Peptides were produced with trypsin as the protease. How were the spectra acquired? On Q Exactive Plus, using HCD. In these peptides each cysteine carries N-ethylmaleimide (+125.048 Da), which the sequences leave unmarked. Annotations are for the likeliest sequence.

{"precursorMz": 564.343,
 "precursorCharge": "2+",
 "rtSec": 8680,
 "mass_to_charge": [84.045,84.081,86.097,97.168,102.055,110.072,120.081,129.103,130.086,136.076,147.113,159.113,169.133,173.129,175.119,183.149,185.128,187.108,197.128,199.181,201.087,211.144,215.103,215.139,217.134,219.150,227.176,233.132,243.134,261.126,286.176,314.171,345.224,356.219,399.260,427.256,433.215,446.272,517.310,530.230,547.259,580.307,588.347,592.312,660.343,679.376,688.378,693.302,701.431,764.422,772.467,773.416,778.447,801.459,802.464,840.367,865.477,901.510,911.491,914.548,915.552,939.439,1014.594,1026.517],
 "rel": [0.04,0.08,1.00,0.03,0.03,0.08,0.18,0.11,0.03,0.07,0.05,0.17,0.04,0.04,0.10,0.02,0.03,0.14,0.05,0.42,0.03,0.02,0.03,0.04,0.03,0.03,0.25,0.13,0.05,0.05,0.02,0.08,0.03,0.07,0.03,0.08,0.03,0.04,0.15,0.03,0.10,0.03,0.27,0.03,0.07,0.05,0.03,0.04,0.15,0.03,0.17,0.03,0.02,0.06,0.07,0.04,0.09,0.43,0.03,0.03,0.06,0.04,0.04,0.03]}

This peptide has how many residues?
Residues: 11.

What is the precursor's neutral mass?
A neutral mass of 1126.671 Da follows from (m/z − 1.00728) × 2.

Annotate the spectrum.
175.119: y1 +R, 345.224: y3 +GL, 446.272: y4 +T, 517.310: y5 +A, 588.347: y6 +A, 701.431: y7 +L, 772.467: y8 +A, 901.510: y9 +E, 1014.594: y10 +L, 227.176: b2 +IL, 356.219: b3 +E, 427.256: b4 +A, 199.181: a2, 399.260: a4, 185.128: int(AL), 201.087: int(EA), 215.139: int(LE-CO), 243.134: int(LE), 314.171: int(LEA), 84.045: immonium E-H2O, 86.097: immonium L/I, 102.055: immonium E

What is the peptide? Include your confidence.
{"ILEALAATGLR": 0.99}